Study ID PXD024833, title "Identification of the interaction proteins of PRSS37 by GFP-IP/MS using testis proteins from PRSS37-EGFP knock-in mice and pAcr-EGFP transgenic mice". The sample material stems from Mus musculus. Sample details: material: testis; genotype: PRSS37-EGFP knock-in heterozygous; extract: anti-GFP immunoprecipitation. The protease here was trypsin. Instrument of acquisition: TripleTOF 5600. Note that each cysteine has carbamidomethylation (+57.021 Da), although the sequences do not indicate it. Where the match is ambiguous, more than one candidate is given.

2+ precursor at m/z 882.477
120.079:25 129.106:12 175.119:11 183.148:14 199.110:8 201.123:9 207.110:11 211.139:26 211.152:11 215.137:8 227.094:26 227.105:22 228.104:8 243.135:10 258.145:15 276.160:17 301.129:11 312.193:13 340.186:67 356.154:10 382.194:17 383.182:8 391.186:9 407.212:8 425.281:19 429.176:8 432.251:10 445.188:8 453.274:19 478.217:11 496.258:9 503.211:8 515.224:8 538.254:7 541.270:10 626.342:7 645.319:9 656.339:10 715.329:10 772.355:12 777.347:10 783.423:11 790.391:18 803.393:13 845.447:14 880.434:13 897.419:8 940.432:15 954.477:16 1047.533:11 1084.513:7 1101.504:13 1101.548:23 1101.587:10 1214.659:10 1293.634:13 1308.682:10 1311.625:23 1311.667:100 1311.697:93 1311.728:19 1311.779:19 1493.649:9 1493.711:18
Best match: LPEIPLFGNGFFSLGR
Est. probability: 90%
Alternative assignments: none
Molecular formula: C85H126N20O21; Share of listed intensity explained: 33%; Bond coverage: 7 of 15; Organism: Mus musculus; Order taken from the database: L1-E3, P5-L6, G8-N9, G10-F12, S13-G15
Explained peaks: y1 (175.119), y4 (432.251), y7 (783.423), y9 (954.477), y10 (1101.548), y12 (1311.697), y12 2+ (656.339), b3 (340.186), b4 (453.274), y8-NH3 (880.434), y10-NH3 (1084.513), a2 (183.148), a3 (312.193), SLG internal (258.145), F immonium (120.079)